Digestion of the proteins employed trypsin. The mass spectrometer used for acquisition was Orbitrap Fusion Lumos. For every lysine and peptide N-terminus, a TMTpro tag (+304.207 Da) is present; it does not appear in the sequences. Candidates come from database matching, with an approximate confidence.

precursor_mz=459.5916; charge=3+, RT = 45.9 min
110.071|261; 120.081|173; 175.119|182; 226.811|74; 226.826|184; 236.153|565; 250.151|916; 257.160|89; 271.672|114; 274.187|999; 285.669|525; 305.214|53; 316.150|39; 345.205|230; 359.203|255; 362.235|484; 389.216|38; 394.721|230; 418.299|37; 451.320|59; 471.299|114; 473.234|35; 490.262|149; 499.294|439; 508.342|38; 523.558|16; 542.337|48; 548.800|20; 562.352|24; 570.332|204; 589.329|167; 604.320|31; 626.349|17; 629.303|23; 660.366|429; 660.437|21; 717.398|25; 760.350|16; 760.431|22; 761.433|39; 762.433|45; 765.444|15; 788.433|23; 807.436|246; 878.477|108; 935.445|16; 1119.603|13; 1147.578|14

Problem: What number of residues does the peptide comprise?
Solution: 10 residues long.

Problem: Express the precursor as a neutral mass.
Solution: The m/z less the proton mass (1.00728), all multiplied by 3, is 1375.753 Da.

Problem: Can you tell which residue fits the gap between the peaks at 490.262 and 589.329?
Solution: The gap is 99.067, which matches valine (V), residue mass 99.068.

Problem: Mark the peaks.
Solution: 175.119 (y1) | 274.187 (y2) | 389.216 (y3) | 490.262 (y4) | 589.329 (y5) | 660.366 (y6) | 807.436 (y7) | 878.477 (y8) | 362.235 (b1) | 499.294 (b2) | 250.151 (b2^2) | 570.332 (b3) | 285.669 (b3^2) | 717.398 (b4) | 359.203 (b4^2) | 788.433 (b5) | 394.721 (b5^2) | 257.160 (y2-17) | 473.234 (y4-17) | 471.299 (a2) | 542.337 (a3) | 316.150 (int. VTD) | 110.071 (H immonium) | 120.081 (F immonium) | 305.214 (cleaved tag)

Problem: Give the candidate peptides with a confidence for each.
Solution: GHAFAVTDVR - very high, 99%